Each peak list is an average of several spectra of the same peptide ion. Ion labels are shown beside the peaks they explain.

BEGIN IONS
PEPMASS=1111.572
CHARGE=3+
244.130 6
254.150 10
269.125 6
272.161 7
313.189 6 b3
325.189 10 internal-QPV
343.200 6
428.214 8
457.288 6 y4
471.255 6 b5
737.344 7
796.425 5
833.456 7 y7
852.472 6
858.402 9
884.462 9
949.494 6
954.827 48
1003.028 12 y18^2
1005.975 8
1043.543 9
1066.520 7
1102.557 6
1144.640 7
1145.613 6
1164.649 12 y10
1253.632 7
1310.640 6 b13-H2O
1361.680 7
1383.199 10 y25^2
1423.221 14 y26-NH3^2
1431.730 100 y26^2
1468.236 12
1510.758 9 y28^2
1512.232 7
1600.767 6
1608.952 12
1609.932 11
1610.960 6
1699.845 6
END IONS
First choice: LAQSAPPYGNTIDRQPVSASDFALQFTPGKR
How sure: 60%
Other possibilities: something unlisted, probability 40%

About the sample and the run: The sample material stems from Escherichia coli. Precursors were fragmented using HCD.